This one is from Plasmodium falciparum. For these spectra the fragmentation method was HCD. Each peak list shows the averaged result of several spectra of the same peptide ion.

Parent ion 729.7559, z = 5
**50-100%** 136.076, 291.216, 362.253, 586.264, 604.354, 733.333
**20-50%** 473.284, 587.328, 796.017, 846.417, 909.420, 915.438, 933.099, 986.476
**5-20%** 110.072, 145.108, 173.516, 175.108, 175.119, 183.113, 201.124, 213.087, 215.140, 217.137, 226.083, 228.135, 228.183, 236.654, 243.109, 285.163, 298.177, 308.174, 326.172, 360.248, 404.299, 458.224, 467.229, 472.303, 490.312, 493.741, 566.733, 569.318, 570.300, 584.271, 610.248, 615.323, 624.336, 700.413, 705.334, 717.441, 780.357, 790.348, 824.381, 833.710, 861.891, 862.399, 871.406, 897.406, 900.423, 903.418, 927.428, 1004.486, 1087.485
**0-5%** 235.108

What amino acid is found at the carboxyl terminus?
Lysine (K).

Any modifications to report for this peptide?
Yes. Modification(s): an iTRAQ 4-plex tag on the N-terminus, carbamidomethylation on C16 and an iTRAQ 4-plex tag on K29.

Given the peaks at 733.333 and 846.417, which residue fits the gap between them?
It works out to 113.084, which fits leucine or isoleucine (L/I) (residue mass 113.084).

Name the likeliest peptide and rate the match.
[+144.1021]-YYDFLSAYSSVNQGHC[+57.0215]HPDILNAMINQAK[+144.1021]
ID confidence: near certain

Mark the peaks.
110.07 [imm. H], 136.08 [imm. Y], 145.11 [intact tag], 183.11 [int LS-H2O], 201.12 [int LS], 213.09 [int PD], 228.14 [int LN], 235.11 [int AY], 243.11 [int NQ], 291.22 [y1], 308.17 [b1], 326.17 [int PDI], 362.25 [y2], 472.30 [y3-H2O], 473.28 [y3-NH3], 490.31 [y3], 586.26 [b3], 587.33 [y4-NH3], 604.35 [y4], 624.34 [int PDILNA], 700.41 [y5-NH3], 705.33 [a4], 717.44 [y5], 733.33 [b4], 796.02 [b19+++], 833.71 [b20+++], 846.42 [b5], 871.41 [b21+++], 909.42 [b22+++], 915.44 [b6-H2O], 933.10 [b23+++], 986.48 [b7-H2O], 1004.49 [b7], 1087.49 [b17++]

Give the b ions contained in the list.
b1, b3, b4, b5, b7, b17, b19, b20, b21, b22 and b23.

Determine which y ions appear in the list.
y1, y2, y3, y4 and y5.

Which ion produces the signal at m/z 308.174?
At m/z 308.174: b1, corresponding to the first residue (Y), charge 1+.